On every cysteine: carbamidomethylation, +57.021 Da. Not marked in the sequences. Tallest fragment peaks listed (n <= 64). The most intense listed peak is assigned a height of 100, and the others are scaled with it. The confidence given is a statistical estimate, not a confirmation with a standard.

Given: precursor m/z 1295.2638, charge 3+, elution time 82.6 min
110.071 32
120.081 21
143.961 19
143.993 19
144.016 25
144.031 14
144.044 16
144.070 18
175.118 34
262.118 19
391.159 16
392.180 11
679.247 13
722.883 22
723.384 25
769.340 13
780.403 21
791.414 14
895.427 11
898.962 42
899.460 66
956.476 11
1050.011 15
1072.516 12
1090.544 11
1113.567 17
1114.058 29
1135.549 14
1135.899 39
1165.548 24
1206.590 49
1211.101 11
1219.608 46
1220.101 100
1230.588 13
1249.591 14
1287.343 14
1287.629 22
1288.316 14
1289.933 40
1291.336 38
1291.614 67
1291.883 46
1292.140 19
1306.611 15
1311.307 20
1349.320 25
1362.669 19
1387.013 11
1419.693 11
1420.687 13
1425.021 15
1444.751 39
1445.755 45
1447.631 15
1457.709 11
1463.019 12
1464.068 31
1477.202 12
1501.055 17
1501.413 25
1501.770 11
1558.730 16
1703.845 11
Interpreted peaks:
175.118  y1
780.403  y6
895.427  y7
898.962  y16^2
956.476  y17^2
1113.567  y20^2
1219.608  y22^2
1419.693  y26^2
392.180  b3
769.340  b6
1211.101  y22-NH3^2
110.071  imm. H
120.081  imm. F
899.460  y16^2+i
1220.101  y22^2+i
Best hit: IYDYDVYNDLGDPDKGEN(+0.98)HARPVLGGNDTFPYPR
Conf.: moderate, 65%
Not ruled out: IYDYDVYNDLGDPDKGENHARPVLGGN(+0.98)DTFPYPR - very weak, 25%
Observed mass: 3882.770 Da

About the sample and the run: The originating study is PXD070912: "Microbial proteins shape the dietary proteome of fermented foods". Recorded for this sample: material: tempeh; extract: SDS lysate, S-Trap tryptic peptides. The proteins had been digested by trypsin. Which instrument and fragmentation? Orbitrap Exploris 480 and HCD.